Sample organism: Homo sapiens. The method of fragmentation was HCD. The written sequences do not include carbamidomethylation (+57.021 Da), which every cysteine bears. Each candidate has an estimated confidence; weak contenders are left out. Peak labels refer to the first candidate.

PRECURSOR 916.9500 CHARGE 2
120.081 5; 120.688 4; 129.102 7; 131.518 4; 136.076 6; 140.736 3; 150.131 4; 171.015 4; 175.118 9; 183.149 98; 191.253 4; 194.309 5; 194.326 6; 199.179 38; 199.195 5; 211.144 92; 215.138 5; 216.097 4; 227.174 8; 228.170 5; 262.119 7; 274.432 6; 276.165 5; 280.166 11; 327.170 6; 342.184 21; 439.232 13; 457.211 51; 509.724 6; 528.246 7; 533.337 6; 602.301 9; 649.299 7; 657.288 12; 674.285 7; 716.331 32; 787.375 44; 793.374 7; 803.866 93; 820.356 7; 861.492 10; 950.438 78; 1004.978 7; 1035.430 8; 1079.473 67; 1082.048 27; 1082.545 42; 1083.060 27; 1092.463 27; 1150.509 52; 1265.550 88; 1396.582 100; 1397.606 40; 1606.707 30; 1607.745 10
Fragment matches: {"y1 +R": 175.12, "y2 +T": 276.17, "y3 +Y": 439.23, "y4 +Y": 602.30, "y5 +N": 716.33, "y6 +A": 787.38, "y7 +Y": 950.44, "y8 +E": 1079.47, "y9 +A": 1150.51, "y10 +D": 1265.55, "y11 +M": 1396.58, "y13 +PL": 1606.71, "y13^2+": 803.87, "b2 +LI": 227.17, "a2": 199.18, "internal IP-CO": 183.15, "internal IP": 211.14, "internal PLM": 342.18, "internal PLMD": 457.21, "internal PLMDA": 528.25, "internal PLMDAE": 657.29, "Y immonium": 136.08}
Putative peptide: LIPLMDAEYANYYTR
Confidence in the match: 99%
Mods: none
Precursor error: +2.2 ppm
Explained intensity: 74%
Bonds covered: 12 of 14
Protein: Splicing factor 3B subunit 1 (SF3B1, O75533)
Species: Homo sapiens
Neutral mass: 1831.885 Da
Residues whose order the peaks leave open: P3-L4